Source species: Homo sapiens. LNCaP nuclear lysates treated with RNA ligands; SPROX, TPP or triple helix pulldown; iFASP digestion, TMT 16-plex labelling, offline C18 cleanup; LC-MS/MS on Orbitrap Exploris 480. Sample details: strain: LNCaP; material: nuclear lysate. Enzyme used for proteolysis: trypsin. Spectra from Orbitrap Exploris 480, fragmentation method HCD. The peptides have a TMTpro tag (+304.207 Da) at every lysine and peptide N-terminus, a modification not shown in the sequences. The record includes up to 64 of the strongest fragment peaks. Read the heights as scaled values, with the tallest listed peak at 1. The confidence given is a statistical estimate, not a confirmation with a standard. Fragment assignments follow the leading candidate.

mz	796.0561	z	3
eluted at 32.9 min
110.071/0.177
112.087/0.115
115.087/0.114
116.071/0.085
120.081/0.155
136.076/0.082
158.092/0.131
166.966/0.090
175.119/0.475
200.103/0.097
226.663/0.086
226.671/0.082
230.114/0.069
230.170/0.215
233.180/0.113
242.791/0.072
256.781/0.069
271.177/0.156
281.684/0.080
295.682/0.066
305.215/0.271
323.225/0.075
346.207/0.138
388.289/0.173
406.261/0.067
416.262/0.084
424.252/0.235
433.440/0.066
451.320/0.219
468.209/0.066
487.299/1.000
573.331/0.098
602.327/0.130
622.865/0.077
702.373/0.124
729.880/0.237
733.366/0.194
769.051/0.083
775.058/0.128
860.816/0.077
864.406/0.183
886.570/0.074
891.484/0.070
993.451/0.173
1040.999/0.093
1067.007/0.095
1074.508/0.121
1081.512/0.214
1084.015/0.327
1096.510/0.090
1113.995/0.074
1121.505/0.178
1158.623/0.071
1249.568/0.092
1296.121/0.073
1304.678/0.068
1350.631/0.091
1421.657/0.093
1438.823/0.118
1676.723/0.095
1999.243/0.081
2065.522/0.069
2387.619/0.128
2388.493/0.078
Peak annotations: 175.119 (y1), 416.262 (y3), 487.299 (y4), 602.327 (y5), 733.366 (y6), 864.406 (y7), 993.451 (y8), 1121.505 (y9), 1249.568 (y10), 1421.657 (y12), 295.682 (b2^2), 158.092 (y1-NH3), 271.177 (y2-NH3), 573.331 (b2-NH3), 702.373 (b3-NH3), 406.261 (a1), 112.087 (immonium R-NH3), 305.215 (cleaved tag)
Leading candidate: EREM[Oxidation]VATQQEMMDAQLR
Assignment confidence: almost certain
Elemental formula: C90[13C]7H165N27[15N]2O34S3
Monoisotopic mass: 2385.1411 Da
Taxon: Homo sapiens
Residues the ladder does not order: E1-R2, E3-V5, A6-T7, Q15-L16